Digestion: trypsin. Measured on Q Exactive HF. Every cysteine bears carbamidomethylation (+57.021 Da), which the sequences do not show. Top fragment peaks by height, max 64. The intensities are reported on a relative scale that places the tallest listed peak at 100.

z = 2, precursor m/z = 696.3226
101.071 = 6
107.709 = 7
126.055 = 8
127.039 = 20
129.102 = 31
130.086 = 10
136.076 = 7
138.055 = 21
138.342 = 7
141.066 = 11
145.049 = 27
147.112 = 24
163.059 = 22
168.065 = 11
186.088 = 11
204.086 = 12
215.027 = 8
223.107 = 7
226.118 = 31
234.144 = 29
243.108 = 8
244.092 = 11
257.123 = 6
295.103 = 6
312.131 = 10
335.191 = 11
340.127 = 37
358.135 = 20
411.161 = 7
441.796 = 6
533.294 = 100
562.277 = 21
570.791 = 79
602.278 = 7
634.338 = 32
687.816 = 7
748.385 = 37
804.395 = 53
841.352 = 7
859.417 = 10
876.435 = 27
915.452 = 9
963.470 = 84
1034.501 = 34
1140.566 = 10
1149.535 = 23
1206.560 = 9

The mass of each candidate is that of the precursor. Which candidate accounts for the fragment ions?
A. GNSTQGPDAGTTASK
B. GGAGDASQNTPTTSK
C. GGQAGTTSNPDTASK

B

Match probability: 99%
Peak assignments: 533.294 -> y5 | 963.470 -> y9 | 340.127 -> b5-H2O | 748.385 -> y7 | 1034.501 -> y10 | 634.338 -> y6 | 129.102 -> y1-H2O | 234.144 -> y2 | 876.435 -> y8 | 147.112 -> y1 | 1149.535 -> y11 | 358.135 -> b5 | 186.088 -> b3 | 244.092 -> int. AGD | 335.191 -> y3 | 130.086 -> y1-NH3 | 859.417 -> y8-NH3 | 1206.560 -> y12 | 243.108 -> b4 | 687.816 -> parent-NH3²⁺ | 411.161 -> b6-H2O | 841.352 -> b10-H2O | 101.071 -> imm. Q